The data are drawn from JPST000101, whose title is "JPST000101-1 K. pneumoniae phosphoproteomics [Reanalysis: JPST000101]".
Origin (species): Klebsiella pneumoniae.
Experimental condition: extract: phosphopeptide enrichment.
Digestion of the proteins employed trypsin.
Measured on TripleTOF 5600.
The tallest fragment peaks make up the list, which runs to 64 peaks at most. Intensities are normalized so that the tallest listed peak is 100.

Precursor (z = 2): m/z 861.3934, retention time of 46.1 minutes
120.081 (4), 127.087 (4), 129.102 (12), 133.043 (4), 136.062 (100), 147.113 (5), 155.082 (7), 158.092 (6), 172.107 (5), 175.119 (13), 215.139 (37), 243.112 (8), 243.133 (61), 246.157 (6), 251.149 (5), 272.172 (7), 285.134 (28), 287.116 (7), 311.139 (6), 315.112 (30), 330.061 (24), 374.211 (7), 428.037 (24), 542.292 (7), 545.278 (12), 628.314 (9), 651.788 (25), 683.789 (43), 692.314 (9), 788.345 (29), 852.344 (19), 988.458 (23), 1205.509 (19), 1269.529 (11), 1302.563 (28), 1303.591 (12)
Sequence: IEIPGC[Carbamidomethyl]SLC[Carbamidomethyl]M[Oxidation]GNQAR
Confidence in the match: near certain, 99%
PTMs: carbamidomethylation on C6, carbamidomethylation on C9 and oxidation on M10; Chemical formula: C68H116N22O24S3; Theoretical neutral mass: 1720.7695 Da; Intensity explained: 60%; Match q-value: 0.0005; Neutral mass: 1720.772 Da
Peak annotations: y1 at 175.12; y2 at 246.16; y3 at 374.21; y5 at 545.28; y6 at 692.31; y7 at 852.34; y11 at 1269.53; y12(2+) at 683.79; b2 at 243.13; y1-NH3 at 158.09; y6-CH4SO at 628.31; y7-CH4SO at 788.35; y9-CH4SO at 988.46; y11-CH4SO at 1205.51; y12-CH4SO at 1302.56; y12-CH4SO(2+) at 651.79; a2 at 215.14; int PGC[Carbamidomethyl] at 315.11; C(cam) immonium at 133.04